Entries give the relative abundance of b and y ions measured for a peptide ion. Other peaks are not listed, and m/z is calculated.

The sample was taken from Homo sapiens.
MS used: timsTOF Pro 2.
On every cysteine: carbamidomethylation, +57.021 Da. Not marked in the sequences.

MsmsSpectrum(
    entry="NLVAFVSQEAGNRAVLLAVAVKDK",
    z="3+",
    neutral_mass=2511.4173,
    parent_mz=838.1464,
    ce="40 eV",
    data=[
    (228.134,34,"b2"),
    (262.140,40,"y2"),
    (327.203,78,"b3"),
    (390.235,38,"y3"),
    (398.240,46,"b4"),
    (489.303,31,"y4"),
    (545.308,36,"b5"),
    (560.340,28,"y5"),
    (644.377,76,"b6"),
    (659.409,45,"y6"),
    (693.860,64,"b13++"),
    (727.446,35,"y14++"),
    (730.446,22,"y7"),
    (731.409,36,"b7"),
    (762.965,64,"y15++"),
    (827.486,29,"y16++"),
    (835.455,28,"b16++"),
    (843.530,18,"y8"),
    (891.515,55,"y17++"),
    (891.997,39,"b17++"),
    (935.031,35,"y18++"),
    (977.049,46,"b19++"),
    (984.565,34,"y19++"),
    (988.510,15,"b9"),
    (1058.100,79,"y20++"),
    (1093.618,100,"y21++"),
    (1143.152,62,"y22++"),
    (1183.663,31,"b23++"),
    (1386.712,17,"b13")
]
)

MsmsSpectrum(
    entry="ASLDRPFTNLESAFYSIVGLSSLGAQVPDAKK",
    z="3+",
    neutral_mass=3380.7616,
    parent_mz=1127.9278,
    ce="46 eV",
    data=[
    (558.325,57,"y5"),
    (600.833,66,"y12++"),
    (640.341,8,"b6"),
    (657.393,27,"y6"),
    (685.886,68,"y14++"),
    (775.386,32,"b14++"),
    (785.452,82,"y7"),
    (900.434,100,"b16++"),
    (913.510,44,"y9"),
    (1006.510,36,"b18++"),
    (1026.594,58,"y10"),
    (1091.563,70,"b20++"),
    (1113.626,44,"y11"),
    (1200.658,40,"y12"),
    (1263.647,50,"b24++"),
    (1313.742,36,"y13"),
    (1412.729,70,"b27++")
]
)

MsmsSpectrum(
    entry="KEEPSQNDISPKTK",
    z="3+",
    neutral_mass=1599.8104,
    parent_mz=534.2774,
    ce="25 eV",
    data=[
    (387.187,100,"b3"),
    (451.751,38,"y8++"),
    (464.704,58,"b8++"),
    (473.308,39,"y4"),
    (484.240,32,"b4"),
    (559.296,40,"y10++"),
    (560.340,44,"y5"),
    (571.272,75,"b5"),
    (607.822,70,"y11++"),
    (672.344,76,"y12++"),
    (673.424,37,"y6"),
    (699.331,23,"b6"),
    (736.865,48,"y13++"),
    (788.451,54,"y7"),
    (902.494,47,"y8"),
    (928.401,24,"b8")
]
)